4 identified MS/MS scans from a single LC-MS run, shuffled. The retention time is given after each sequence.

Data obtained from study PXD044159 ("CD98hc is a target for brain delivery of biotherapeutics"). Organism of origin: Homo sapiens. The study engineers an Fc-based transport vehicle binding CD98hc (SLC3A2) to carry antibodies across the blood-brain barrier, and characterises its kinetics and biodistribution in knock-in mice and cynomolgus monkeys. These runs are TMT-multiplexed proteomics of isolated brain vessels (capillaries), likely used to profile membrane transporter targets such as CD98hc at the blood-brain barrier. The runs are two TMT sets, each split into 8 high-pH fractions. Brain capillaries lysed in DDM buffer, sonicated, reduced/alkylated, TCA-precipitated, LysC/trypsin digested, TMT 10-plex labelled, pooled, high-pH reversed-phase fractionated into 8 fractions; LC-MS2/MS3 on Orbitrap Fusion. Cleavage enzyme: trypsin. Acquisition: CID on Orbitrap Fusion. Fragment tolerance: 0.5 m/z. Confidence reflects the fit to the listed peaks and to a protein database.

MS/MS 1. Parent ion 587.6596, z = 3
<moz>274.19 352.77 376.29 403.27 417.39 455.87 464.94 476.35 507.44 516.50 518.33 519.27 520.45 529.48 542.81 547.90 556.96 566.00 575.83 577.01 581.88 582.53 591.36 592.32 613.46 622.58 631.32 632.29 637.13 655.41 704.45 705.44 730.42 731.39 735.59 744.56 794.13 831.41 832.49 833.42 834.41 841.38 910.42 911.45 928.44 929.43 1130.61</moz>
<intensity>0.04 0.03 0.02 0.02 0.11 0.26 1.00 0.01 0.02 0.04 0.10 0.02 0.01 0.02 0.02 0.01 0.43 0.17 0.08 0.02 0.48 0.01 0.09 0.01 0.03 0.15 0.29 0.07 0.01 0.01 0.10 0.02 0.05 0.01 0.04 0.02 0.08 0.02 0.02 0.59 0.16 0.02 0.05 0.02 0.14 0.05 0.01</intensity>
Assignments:
274.19,y(2)
403.27,y(3)
518.33,y(4)
631.32,y(5)
730.42,y(6)
928.44,y(8)
464.94,y(8)++
529.48,y(9)++
476.35,b(2)
591.36,b(3)
704.45,b(4)
352.77,b(4)++
833.42,b(5)
417.39,b(5)++
516.50,b(7)++
1130.61,b(8)
566.00,b(8)++
622.58,b(9)++
794.13,b(12)++
910.42,y(8)-H2O
455.87,y(8)-H2O++
507.44,b(7)-H2O++
556.96,b(8)-H2O++
735.59,b(11)-H2O++
581.88,prec-H2O+++
519.27,y(4) iso1
592.32,b(3) iso1
632.29,y(5) iso1
705.44,b(4) iso1
731.39,y(6) iso1
834.41,b(5) iso1
911.45,y(8)-H2O iso1
929.43,y(8) iso1
Peptide: [TMT6plex]-FVDLEPTVIDEVR (prob. 0.99)
tR = 159.4 min

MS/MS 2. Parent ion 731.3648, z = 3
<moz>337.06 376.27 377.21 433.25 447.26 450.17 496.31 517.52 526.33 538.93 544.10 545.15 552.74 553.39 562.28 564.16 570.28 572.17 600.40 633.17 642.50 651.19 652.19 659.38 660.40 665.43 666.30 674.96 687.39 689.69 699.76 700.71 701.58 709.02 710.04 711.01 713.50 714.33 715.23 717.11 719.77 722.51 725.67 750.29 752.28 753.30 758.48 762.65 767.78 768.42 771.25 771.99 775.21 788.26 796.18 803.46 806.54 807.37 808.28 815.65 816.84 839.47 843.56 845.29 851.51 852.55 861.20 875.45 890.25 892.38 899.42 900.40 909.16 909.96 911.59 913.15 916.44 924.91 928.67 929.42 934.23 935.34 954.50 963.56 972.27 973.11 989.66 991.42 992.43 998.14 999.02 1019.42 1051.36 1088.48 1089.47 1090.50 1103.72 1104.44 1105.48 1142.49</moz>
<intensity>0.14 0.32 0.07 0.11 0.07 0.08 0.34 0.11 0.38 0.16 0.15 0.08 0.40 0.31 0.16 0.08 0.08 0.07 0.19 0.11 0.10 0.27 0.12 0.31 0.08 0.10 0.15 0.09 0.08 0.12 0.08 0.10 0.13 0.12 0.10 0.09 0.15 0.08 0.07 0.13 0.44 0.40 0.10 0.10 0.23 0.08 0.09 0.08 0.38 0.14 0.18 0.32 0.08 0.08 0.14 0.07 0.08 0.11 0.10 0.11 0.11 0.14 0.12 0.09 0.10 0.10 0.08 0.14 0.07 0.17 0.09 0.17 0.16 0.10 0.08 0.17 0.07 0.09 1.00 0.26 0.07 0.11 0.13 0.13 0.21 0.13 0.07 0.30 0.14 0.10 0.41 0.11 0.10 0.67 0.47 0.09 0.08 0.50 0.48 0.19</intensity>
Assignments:
337.06,y(3)
450.17,y(4)
564.16,y(5)
651.19,y(6)
750.29,y(7)
1088.48,y(10)
934.23,b(7)
1104.44,b(9)
552.74,b(9)++
665.43,b(11)++
771.25,b(13)++
928.67,b(16)++
633.17,y(6)-H2O
788.26,b(6)-H2O
916.44,b(7)-H2O
991.42,y(9) or b(8)
652.19,y(6) iso1
1089.47,y(10) iso1
Peptide: [TMT6plex]-EGTDSSQGIPQLVSNISAC[Carbamidomethyl] (prob. 0.99)
tR = 137.6 min

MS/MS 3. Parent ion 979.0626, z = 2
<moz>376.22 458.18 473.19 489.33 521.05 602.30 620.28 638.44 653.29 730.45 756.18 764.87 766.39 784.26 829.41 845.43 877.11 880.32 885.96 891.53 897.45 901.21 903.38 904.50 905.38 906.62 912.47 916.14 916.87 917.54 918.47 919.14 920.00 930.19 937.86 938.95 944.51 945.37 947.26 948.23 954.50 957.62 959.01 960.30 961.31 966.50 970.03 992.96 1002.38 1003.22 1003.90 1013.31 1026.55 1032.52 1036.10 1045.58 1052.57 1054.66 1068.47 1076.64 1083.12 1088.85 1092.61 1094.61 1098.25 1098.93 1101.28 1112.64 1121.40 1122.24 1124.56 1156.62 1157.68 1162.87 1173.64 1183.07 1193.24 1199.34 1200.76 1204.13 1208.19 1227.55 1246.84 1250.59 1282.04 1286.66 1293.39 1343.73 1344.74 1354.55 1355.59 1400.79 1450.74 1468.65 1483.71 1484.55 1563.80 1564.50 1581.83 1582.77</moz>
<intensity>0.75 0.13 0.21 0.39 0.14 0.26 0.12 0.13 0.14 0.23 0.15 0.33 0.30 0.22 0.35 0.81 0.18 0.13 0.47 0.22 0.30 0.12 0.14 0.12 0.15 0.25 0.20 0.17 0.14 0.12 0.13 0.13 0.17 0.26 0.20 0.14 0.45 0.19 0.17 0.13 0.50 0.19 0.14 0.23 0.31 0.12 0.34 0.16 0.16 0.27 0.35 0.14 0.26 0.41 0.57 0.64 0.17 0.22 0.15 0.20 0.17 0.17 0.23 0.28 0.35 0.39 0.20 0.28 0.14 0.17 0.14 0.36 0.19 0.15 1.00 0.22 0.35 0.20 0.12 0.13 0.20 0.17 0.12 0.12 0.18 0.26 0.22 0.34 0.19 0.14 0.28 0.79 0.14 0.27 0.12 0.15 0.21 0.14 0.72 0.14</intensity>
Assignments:
376.22,y(1)
489.33,y(2)
602.30,y(3)
730.45,y(4)
845.43,y(5)
944.51,y(6)
1045.58,y(7)
1173.64,y(8)
1286.66,y(9)
1343.73,y(10)
1400.79,y(11)
764.87,y(12)++
829.41,y(13)++
885.96,y(14)++
912.47,b(9)
1112.64,b(11)
1227.55,b(12)
1355.59,b(13)
1468.65,b(14)
1581.83,b(15)
653.29,b(7)-H2O
766.39,b(8)-H2O
1094.61,b(11)-H2O
1450.74,b(14)-H2O
1563.80,b(15)-H2O
970.03,prec-H2O++
945.37,y(6) iso1
1344.74,y(10) iso1
1582.77,b(15) iso1
Peptide: SVIEQGGIQTVDQLIK[TMT6plex] (prob. 0.99)
tR = 136.5 min

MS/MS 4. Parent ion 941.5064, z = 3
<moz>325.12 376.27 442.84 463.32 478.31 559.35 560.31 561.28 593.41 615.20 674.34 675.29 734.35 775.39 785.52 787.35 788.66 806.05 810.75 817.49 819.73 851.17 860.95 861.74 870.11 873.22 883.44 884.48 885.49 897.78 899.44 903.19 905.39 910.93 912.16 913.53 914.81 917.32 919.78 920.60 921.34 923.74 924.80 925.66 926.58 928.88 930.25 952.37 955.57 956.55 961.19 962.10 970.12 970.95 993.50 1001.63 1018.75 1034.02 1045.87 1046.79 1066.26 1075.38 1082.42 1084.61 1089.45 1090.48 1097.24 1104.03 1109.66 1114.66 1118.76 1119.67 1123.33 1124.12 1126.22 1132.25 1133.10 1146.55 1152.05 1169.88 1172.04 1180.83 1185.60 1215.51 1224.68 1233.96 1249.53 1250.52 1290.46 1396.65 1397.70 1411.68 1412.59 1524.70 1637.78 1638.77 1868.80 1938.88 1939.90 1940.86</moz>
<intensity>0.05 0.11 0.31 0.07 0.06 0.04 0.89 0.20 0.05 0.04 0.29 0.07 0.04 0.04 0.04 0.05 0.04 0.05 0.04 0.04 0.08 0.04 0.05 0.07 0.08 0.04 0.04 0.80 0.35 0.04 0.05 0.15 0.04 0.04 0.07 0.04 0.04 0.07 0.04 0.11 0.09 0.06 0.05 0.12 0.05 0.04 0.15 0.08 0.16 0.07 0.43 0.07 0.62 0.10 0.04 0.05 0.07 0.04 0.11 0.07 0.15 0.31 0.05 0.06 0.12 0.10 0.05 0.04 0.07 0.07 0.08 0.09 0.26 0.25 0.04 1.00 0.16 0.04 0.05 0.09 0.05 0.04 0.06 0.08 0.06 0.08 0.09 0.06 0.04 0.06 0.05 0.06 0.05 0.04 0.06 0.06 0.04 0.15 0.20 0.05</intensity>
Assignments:
376.27,y(1)
463.32,y(2)
560.31,y(3)
674.34,y(4)
787.35,y(5)
884.48,y(6)
442.84,y(6)++
955.57,y(7)
478.31,y(7)++
1084.61,y(8)
1185.60,y(9)
593.41,y(9)++
1045.87,y(17)++
1169.88,y(19)++
903.19,y(22)+++
1215.51,b(10)
1524.70,b(13)
1637.78,b(14)
870.11,b(15)++
1938.88,b(17)
970.12,b(17)++
1075.38,b(19)++
1132.25,b(20)++
925.66,b(16)-H2O++
961.19,b(17)-H2O++
1066.26,b(19)-H2O++
921.34,a(8)
1123.33,b(20)-H2O++ or b(20)-NH3++
561.28,y(3) iso1
675.29,y(4) iso1
885.49,y(6) iso1
956.55,y(7) iso1
1638.77,b(14) iso1
1939.90,b(17) iso1
Peptide: DQLQTFSEEHPVLLTEAPLNPSK[TMT6plex] (prob. 0.90)
tR = 138.6 min